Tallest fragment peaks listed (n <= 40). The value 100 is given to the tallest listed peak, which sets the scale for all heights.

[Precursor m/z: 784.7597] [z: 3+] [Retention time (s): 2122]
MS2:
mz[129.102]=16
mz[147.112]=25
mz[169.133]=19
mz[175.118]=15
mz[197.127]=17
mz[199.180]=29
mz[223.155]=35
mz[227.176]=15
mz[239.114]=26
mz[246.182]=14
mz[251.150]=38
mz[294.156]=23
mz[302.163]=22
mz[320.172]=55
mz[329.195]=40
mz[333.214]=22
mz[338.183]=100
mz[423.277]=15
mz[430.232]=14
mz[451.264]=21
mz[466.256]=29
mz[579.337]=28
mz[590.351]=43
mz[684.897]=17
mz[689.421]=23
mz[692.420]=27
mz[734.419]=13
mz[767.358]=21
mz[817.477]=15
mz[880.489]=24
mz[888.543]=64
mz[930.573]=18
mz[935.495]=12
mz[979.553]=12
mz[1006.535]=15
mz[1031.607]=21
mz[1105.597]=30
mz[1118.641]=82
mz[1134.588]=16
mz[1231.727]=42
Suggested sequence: ILEATAHAQAQLGC[Carbamidomethyl]PVIIHPGR
Confidence: 0.99
Formula: C103H170N32O29S | Calculated monoisotopic mass: 2351.2532 Da | Share of listed intensity explained: 29% | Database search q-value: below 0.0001 | Species: Mus musculus | Residues the ladder does not order: E3-Q9, G13-C14, P15-V16, P20-G21
Interpreted peaks:
- 175.118: y1
- 329.195: y3
- 466.256: y4
- 579.337: y5
- 692.420: y6
- 888.543: y8
- 1105.597: y10
- 227.176: b2
- 935.495: b9
- 1006.535: b10
- 1134.588: b11
- 199.180: a2

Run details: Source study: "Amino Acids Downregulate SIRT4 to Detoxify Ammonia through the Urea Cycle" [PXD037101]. In terms of species, the sample is from Mus musculus. Sample conditions: material: liver; extract: carbamyl-lysine peptide immunoenrichment. Proteins were proteolysed with trypsin. Note that the data were acquired on Orbitrap Fusion Lumos with HCD fragmentation.